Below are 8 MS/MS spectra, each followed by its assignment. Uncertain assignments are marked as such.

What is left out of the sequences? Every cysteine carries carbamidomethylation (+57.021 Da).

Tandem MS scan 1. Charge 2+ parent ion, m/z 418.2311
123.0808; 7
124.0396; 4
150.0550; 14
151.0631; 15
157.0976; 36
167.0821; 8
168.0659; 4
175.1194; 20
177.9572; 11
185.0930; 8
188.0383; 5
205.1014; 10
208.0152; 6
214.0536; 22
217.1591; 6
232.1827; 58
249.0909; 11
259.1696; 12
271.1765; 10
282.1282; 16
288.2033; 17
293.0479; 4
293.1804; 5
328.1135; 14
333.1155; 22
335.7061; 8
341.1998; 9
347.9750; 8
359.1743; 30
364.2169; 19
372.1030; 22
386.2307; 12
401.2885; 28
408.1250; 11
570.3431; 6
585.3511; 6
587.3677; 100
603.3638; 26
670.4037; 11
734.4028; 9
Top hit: TN(deam)Q(deam)SKKK
Reliability: 0.15
Next best: NGDFLIR selected as M+1 (0.10)
More than one peptide fits the precursor and some of the fragments.
Assigned peaks for the leading candidate:
- y6, 734.4028
- b3-H2O, 328.1135

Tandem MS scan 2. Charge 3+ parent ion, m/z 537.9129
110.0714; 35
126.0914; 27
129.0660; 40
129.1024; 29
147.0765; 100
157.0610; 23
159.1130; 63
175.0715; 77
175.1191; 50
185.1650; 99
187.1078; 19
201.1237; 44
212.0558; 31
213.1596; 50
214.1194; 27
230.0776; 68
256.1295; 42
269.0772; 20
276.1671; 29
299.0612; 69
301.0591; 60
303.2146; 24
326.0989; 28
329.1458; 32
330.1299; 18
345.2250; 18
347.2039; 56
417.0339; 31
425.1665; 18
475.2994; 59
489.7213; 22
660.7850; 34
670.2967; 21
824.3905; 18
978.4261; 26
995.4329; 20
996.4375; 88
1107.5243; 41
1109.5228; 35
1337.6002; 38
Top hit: no confident match

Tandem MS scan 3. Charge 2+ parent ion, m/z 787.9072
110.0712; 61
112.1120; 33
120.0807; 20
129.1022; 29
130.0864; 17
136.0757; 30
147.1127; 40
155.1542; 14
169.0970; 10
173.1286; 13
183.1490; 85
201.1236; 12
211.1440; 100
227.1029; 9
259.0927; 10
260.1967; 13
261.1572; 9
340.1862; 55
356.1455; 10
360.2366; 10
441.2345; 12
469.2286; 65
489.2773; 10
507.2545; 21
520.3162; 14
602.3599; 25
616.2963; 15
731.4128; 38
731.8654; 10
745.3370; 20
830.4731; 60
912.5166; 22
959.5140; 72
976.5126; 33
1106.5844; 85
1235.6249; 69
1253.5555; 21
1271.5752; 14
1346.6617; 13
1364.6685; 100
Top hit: (+26)-IAEEFEVELERGK
Reliability: 0.90
Protein match: Pyruvate carboxylase, mitochondrial (PC, P11498)
Order taken from the database: I1-A2, V7-E8, R11-G12
Assigned peaks:
- y1, 147.1127
- y3, 360.2366
- y4, 489.2773
- y5, 602.3599
- y7, 830.4731
- y8, 959.5140
- y9, 1106.5844
- y10, 1235.6249
- y11, 1364.6685
- b2, 211.1440
- b3, 340.1862
- b4, 469.2286
- b5, 616.2963
- b6, 745.3370
- y1-H2O, 129.1022
- y1-NH3, 130.0864
- y11-H2O, 1346.6617
- a1, 112.1120
- a2, 183.1490
- a4, 441.2345
- internal-EE, 259.0927
- imm(F), 120.0807

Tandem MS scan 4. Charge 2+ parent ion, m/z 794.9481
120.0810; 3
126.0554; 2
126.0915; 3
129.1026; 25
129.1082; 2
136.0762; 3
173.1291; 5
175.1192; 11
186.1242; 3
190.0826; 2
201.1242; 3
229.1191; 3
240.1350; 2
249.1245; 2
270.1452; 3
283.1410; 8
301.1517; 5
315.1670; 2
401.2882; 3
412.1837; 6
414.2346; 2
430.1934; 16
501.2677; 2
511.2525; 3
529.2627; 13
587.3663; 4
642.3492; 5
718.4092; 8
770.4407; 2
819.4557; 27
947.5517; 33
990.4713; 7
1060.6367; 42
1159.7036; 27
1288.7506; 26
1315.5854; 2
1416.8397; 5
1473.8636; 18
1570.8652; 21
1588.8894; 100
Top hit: N(deam)GKEVLKTMWLLR
Reliability: 0.99
Protein match: Avidin (AVD, P02701)
Order taken from the database: none
Assigned peaks:
- y1, 175.1192
- y3, 401.2882
- y4, 587.3663
- y5, 718.4092
- y6, 819.4557
- y7, 947.5517
- y8, 1060.6367
- y9, 1159.7036
- y10, 1288.7506
- y11, 1416.8397
- y12, 1473.8636
- b3, 301.1517
- b4, 430.1934
- b5, 529.2627
- b6, 642.3492
- b7, 770.4407
- b3-H2O, 283.1410
- b4-H2O, 412.1837
- b5-H2O, 511.2525
- a5, 501.2677
- prec, 1588.8894
- internal-GK, 186.1242
- internal-EV-CO, 201.1242
- internal-EV, 229.1191
- internal-GKE, 315.1670
- internal-GKEV, 414.2346

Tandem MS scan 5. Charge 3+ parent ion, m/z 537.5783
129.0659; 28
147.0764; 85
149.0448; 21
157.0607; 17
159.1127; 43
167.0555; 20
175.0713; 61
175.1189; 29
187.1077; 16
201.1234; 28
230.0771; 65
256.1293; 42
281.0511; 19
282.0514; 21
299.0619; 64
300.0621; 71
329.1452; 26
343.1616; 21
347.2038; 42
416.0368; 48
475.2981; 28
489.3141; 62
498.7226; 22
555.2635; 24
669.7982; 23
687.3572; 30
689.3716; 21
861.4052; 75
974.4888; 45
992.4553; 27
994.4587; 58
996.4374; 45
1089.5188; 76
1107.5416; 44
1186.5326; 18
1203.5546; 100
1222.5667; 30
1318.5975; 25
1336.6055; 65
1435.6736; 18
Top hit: none found

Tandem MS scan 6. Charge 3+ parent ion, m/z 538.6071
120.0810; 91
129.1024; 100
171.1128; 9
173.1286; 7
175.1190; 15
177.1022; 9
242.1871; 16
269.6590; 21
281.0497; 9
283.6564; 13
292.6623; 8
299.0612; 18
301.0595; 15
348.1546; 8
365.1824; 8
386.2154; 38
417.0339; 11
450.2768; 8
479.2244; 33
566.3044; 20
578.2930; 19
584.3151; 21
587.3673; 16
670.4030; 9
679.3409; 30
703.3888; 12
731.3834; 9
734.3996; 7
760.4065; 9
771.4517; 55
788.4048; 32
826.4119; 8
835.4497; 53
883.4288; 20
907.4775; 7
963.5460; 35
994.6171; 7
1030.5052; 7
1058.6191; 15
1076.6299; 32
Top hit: RTQPTFGFTVNW(diox)K
Reliability: 0.90
Protein match: Avidin (AVD, P02701)
Order taken from the database: R1-Q3, P4-T5, W12-K13
Assigned peaks:
- y2, 365.1824
- y3, 479.2244
- y4, 578.2930
- y5, 679.3409
- y6, 826.4119
- y7, 883.4288
- y8, 1030.5052
- b3, 386.2154
- b5, 584.3151
- b5²⁺, 292.6623
- b6, 731.3834
- b7, 788.4048
- y1-H2O, 129.1024
- y2-NH3, 348.1546
- b5-H2O, 566.3044
- b5-H2O²⁺, 283.6564
- a6, 703.3888
- a7, 760.4065
- imm(F), 120.0810

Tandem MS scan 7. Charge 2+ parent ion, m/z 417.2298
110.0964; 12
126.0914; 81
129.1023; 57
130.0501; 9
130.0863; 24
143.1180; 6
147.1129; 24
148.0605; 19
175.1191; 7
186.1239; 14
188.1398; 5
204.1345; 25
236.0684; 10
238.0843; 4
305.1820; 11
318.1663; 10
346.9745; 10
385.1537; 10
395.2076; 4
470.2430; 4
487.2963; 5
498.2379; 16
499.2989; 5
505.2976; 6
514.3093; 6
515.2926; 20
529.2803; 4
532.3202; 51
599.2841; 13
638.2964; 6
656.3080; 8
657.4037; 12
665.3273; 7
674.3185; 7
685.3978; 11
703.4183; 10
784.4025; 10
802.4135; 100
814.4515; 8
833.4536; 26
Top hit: EKDRTGK
Reliability: 0.25
Next best: (+26)-QFVQSAK (0.15)
More than one peptide fits the precursor and some of the fragments.
Assigned peaks for the leading candidate:
- y1, 147.1129
- y2, 204.1345
- y3, 305.1820
- b4, 529.2803
- y1-H2O, 129.1023
- y1-NH3, 130.0863
- y2-H2O, 186.1239

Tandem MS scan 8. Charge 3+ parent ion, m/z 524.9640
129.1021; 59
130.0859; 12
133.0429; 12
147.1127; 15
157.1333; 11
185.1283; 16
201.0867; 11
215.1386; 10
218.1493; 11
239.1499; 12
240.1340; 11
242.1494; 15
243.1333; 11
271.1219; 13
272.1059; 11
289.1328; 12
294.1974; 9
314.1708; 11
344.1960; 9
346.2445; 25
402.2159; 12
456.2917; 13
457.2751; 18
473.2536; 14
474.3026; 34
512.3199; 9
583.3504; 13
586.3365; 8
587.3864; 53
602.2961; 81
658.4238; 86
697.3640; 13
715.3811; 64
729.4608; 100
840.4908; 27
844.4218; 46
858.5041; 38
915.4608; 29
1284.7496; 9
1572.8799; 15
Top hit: no reliable match

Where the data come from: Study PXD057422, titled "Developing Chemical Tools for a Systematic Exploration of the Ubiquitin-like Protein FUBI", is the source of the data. The sample under study is from Homo sapiens. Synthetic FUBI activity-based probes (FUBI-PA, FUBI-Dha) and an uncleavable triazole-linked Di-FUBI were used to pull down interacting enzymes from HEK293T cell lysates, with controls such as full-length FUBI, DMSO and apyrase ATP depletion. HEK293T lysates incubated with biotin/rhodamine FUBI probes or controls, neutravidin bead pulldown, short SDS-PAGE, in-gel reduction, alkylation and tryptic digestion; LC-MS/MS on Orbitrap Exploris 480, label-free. Digestion was done with trypsin. Note that the instrument was Orbitrap Exploris 480. The software merged each recognised isotope cluster into one peak at charge 1.